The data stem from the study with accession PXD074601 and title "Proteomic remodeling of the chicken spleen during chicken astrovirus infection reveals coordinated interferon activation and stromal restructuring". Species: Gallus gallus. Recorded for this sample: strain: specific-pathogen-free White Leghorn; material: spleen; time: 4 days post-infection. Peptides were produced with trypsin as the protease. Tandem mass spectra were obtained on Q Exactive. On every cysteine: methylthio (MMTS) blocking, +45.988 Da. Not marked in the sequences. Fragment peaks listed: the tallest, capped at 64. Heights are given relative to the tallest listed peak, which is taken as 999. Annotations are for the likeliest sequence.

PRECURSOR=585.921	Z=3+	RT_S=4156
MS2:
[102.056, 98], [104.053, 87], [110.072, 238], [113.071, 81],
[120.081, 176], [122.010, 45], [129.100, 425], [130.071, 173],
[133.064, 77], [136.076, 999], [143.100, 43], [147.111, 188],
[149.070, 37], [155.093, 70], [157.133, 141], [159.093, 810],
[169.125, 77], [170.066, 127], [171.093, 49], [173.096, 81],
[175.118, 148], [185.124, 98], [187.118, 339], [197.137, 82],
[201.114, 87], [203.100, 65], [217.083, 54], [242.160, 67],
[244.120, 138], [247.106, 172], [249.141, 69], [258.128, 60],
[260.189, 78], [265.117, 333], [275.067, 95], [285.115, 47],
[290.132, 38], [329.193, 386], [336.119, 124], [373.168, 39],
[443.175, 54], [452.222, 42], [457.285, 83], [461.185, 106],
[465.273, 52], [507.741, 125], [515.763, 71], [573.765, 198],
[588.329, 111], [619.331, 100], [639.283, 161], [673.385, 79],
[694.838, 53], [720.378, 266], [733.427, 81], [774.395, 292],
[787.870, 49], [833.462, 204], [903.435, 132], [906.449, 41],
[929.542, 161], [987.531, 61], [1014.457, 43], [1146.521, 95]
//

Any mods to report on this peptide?
No, there is none to report.

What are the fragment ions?
102.056 (a1), 104.053 (imm(M)), 136.076 (imm(Y)), 159.093 (imm(W)), 175.118 (y1), 265.117 (a2), 329.193 (y3), 452.222 (y8 2+), 457.285 (y4), 461.185 (b3-H2O), 507.741 (y9-NH3 2+), 573.765 (y10 2+), 588.329 (y5), 639.283 (y11 2+), 774.395 (y7), 903.435 (y8), 1014.457 (y9-NH3), 1146.521 (y10)

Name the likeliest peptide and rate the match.
EYWMDQEGEMKPGR (0.99)
Probable co-eluting peptide: DGYLTTEELK/2 at m/z 584.79, with 336.119 (b3), 619.331 (y5), 720.378 (y6), 833.462 (y7)